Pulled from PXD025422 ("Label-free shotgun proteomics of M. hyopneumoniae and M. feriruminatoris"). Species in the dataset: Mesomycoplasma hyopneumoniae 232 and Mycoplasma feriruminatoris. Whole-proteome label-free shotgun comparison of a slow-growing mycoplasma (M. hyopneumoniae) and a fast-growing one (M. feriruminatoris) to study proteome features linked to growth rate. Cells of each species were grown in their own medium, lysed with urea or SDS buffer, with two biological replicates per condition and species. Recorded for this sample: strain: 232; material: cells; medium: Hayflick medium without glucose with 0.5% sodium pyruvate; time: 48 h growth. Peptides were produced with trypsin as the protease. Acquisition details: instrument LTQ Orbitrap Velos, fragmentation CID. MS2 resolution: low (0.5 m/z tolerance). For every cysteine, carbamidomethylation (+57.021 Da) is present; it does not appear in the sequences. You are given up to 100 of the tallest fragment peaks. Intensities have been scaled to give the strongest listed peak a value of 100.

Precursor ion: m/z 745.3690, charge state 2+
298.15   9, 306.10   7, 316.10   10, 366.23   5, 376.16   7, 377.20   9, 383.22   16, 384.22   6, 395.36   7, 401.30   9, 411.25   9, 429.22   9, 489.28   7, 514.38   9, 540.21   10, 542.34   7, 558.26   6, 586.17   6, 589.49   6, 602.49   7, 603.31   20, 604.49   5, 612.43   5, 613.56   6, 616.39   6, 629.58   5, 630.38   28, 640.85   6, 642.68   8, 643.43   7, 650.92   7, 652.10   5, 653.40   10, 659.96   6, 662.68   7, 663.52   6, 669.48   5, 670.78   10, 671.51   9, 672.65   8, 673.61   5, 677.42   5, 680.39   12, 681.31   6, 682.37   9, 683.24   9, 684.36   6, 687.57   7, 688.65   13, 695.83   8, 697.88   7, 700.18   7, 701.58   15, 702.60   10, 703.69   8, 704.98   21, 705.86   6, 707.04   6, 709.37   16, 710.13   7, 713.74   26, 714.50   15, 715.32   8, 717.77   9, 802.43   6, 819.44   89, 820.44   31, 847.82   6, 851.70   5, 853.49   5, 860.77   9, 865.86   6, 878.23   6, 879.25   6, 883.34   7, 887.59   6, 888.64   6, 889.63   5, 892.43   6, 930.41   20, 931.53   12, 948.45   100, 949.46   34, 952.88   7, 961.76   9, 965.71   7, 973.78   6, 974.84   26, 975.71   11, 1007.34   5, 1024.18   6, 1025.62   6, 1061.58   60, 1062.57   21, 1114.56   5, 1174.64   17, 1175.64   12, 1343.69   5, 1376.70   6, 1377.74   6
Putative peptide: LN(+0.98)SLLESENLNDK 95%
Modifications: deamidation on N2 | Elemental formula: C62H104N16O26 | Theoretical neutral mass: 1488.7308 Da | Error: -4.9 ppm | Share of listed intensity explained: 48% | Cleavages seen: 9 of 12 | Source protein: ATPase dynein-related AAA domain-containing protein (mhp696, Q5ZZL2) | Location: 782-794 | Species: Mesomycoplasma hyopneumoniae | Residues whose order the peaks leave open: N2-S3, S7-E8, N11-D12
Peak assignments: [(298.15, "b3-H2O"), (316.10, "b3"), (376.16, "y3"), (401.30, "a4"), (411.25, "b4-H2O"), (429.22, "b4"), (489.28, "y4"), (514.38, "a5"), (542.34, "b5"), (603.31, "y5"), (604.49, "y5 isotope"), (643.43, "a6"), (653.40, "b6-H2O"), (671.51, "b6"), (802.43, "y7-NH3"), (819.44, "y7"), (820.44, "y7 isotope"), (887.59, "b8"), (930.41, "y8-H2O"), (931.53, "y8-H2O isotope"), (948.45, "y8"), (949.46, "y8 isotope"), (1061.58, "y9"), (1062.57, "y9 isotope"), (1114.56, "b10"), (1174.64, "y10"), (1175.64, "y10 isotope"), (1343.69, "b12"), (1376.70, "y12"), (1377.74, "y12 isotope")]